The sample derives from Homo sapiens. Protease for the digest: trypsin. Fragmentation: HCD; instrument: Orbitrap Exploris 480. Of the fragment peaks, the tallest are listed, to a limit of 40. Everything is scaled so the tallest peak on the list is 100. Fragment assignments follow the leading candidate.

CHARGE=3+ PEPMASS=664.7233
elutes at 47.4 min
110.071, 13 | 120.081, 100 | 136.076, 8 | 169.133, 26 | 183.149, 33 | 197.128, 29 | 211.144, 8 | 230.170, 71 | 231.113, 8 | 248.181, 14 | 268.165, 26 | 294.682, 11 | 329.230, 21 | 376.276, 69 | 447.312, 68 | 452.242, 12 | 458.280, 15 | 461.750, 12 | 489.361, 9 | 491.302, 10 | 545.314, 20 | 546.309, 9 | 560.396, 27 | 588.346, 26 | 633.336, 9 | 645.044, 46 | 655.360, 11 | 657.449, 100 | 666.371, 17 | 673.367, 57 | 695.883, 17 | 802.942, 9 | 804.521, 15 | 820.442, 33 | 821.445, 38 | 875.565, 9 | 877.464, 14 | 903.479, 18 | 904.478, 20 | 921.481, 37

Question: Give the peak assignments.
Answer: 376.28 = y1; 447.31 = y2; 560.40 = y3; 657.45 = y4; 329.23 = y4++; 804.52 = y5; 875.57 = y6; 458.28 = b2; 545.31 = b3; 673.37 = b4; 820.44 = b5; 921.48 = b6; 655.36 = b4-H2O; 903.48 = b6-H2O; 904.48 = b6-NH3; 169.13 = int PV-CO; 183.15 = int PI-CO; 197.13 = int PV; 211.14 = int PI; 268.17 = int PVA; 120.08 = F immonium; 230.17 = intact tag

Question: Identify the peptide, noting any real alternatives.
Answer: [+229.1629]-EVSQFTPVAFPIAK[+229.1629]
Estimated confidence: 0.99

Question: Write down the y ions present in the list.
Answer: y1, y2, y3, y4, y5 and y6.

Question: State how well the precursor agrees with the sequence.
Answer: Theoretical m/z 664.7239; mass error -0.8 ppm.

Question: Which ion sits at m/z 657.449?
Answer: The ion observed at m/z 657.449 is y4. It represents the last 4 residues (PIAK), charge 1+.